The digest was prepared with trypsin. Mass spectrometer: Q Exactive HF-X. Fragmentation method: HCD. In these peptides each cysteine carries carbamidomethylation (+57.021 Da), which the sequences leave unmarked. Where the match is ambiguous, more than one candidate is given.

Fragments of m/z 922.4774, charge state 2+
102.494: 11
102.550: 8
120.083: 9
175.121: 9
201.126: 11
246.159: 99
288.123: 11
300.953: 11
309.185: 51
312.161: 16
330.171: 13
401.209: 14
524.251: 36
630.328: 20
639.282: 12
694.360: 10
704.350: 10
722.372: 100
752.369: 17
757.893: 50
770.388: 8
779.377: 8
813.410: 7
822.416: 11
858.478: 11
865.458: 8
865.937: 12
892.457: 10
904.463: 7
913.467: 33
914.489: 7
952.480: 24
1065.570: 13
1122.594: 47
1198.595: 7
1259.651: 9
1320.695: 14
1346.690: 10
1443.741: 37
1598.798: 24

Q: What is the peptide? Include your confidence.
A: LSEAPSHGLSIIDYDAR
Assignment confidence: very strong, 99%
Other possibilities: none found

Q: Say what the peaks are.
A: 175.12 y1, 201.13 b2, 246.16 y2, 288.12 int(SEA), 312.16 b3-H2O, 330.17 b3, 401.21 b4, 524.25 y4, 630.33 y11²⁺, 639.28 y5, 704.35 b7-H2O, 722.37 y13²⁺, 752.37 y6, 757.89 y14²⁺, 779.38 b8, 813.41 y15-H2O²⁺, 822.42 y15²⁺, 865.46 y7, 865.94 y16²⁺, 892.46 b9, 913.47 p-H2O²⁺, 952.48 y8, 1065.57 y9, 1122.59 y10, 1259.65 y11, 1320.70 b13, 1346.69 y12, 1443.74 y13, 1598.80 b15

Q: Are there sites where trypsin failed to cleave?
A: The peptide contains none.